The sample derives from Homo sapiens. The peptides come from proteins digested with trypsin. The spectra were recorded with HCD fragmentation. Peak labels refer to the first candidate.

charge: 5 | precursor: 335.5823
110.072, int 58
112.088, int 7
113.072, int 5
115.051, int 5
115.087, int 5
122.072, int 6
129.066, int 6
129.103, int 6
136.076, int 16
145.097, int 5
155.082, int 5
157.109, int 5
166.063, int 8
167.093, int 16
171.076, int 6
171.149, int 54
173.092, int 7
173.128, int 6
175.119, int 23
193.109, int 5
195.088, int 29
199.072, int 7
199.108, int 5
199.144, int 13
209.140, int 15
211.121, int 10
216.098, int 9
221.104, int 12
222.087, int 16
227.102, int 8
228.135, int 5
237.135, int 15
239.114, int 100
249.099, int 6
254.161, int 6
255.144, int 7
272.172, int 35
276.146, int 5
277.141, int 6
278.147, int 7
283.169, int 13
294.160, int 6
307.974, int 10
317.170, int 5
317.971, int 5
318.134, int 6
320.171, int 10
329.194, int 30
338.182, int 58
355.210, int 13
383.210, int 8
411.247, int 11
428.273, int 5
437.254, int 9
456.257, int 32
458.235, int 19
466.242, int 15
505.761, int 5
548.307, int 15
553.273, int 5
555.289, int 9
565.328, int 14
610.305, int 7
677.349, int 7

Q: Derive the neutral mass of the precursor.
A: It is 1672.875 Da, since (m/z − 1.00728) × 5 gives that value.

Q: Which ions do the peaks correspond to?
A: 110.072 = Imm-H, 112.088 = Imm-R-17, 157.109 = y1-18, 171.149 = a2, 175.119 = y1, 199.144 = b2, 254.161 = y2-18, 255.144 = y2-17, 272.172 = y2, 283.169 = y4^2, 320.171 = int. VTH-18, 338.182 = int. VTH, 383.210 = y6^2, 411.247 = y3-17, 428.273 = y3, 437.254 = b4, 466.242 = int. THVQ, 505.761 = y9^2, 548.307 = y4-17, 555.289 = b11^2, 565.328 = y4, 677.349 = y5-17

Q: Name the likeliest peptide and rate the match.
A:
1. VVTHVQSGTAEHRPR (prob. 99%)

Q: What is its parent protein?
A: Protein TANC1 (TANC1, Q9C0D5), residues 1705 to 1719.

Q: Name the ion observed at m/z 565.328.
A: m/z 565.328 = y4; the last 4 residues (HRPR), charge 1+.

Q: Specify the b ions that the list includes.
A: b2, b4 and b11.